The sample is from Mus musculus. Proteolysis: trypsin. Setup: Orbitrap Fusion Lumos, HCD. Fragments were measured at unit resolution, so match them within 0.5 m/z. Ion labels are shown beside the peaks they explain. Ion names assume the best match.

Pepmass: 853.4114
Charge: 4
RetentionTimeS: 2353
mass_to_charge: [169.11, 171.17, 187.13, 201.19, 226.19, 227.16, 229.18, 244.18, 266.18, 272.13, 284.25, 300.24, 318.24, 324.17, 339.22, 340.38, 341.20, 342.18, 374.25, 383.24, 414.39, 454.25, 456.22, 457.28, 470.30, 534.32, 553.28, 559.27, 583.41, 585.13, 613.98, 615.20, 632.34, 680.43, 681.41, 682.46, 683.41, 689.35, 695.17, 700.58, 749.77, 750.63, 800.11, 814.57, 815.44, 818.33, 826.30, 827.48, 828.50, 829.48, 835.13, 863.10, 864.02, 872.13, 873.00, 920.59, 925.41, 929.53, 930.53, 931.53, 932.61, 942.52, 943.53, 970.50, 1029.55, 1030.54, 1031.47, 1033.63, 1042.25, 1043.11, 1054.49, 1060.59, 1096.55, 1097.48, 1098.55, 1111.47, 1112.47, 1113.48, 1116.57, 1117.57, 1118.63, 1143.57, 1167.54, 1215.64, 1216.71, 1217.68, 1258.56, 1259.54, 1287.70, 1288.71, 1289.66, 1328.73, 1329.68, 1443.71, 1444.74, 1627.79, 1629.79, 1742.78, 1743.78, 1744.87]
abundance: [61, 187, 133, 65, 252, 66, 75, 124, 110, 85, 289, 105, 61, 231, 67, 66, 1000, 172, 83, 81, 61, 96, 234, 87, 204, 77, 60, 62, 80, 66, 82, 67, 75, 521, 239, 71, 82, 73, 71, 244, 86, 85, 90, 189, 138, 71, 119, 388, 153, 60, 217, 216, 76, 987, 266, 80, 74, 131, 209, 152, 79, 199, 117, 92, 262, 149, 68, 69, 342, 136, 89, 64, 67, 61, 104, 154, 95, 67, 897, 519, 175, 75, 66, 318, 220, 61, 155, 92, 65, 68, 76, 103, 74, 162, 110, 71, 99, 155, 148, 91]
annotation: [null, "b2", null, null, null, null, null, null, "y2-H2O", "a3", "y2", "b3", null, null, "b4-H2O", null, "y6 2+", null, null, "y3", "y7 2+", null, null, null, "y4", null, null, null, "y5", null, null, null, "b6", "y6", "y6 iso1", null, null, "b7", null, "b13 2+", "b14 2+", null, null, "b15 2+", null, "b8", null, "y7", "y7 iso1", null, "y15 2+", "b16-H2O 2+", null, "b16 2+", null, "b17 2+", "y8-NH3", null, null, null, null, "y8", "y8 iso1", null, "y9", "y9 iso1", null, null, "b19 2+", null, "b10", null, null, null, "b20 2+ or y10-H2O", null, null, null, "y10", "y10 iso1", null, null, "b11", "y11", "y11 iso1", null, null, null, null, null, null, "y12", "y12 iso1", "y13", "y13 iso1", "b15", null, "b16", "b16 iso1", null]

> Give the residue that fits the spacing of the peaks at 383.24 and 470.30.
They sit 87.06 apart, and that matches serine (S) (residue mass 87.03).

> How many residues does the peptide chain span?
31 residues long.

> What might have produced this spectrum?
* LGEGQFGEVHLCEVEDPQDLVSSDFPISVHK	0.99

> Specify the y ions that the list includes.
y2, y3, y4, y5, y6, y7, y8, y9, y10, y11, y12, y13 and y15.

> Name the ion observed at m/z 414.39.
The peak at m/z 414.39 is y7 2+: the last 7 residues (FPISVHK), charge 2+.

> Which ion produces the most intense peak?
The ion y6 2+ gives the peak at m/z 341.20; it corresponds to the last 6 residues (PISVHK), charge 2+.

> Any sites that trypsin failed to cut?
No site was missed.